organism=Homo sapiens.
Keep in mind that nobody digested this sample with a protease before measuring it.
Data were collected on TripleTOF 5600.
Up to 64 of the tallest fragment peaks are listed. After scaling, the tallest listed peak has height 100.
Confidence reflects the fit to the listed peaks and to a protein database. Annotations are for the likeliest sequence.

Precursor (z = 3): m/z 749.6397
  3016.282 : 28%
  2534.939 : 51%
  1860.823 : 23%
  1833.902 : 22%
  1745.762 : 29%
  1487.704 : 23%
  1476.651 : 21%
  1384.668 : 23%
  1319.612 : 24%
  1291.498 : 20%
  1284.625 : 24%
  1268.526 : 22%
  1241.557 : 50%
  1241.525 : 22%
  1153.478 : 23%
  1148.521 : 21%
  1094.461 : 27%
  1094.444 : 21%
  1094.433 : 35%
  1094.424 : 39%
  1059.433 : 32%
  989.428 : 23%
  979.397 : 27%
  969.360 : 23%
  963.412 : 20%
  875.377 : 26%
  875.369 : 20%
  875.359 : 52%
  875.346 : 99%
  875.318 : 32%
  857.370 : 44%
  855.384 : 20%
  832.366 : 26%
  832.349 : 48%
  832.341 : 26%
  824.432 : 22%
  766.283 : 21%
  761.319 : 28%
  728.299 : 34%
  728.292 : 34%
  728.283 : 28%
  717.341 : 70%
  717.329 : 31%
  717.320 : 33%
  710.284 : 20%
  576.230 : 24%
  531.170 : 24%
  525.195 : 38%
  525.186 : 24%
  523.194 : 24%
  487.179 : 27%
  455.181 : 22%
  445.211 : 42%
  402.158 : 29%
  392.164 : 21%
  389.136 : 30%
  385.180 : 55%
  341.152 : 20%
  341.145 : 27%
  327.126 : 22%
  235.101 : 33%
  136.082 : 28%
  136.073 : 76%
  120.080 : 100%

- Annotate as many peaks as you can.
  717.320 -> y6+, 832.349 -> y7+, 979.397 -> y8+, 1094.444 -> y9+, 1241.525 -> y10+, 327.126 -> b3+, 455.181 -> b4+, 728.283 -> b7+, 875.359 -> b8+, 1153.478 -> b10+, 1268.526 -> b11+, 525.195 -> b5-NH3+, 710.284 -> b7-H2O+, 857.370 -> b8-H2O+, 341.145 -> internal PDQ, 402.158 -> internal QSGE, 120.080 -> immonium F

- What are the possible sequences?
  {"NPDQSGEFMFDFDGDEIFH": 0.99}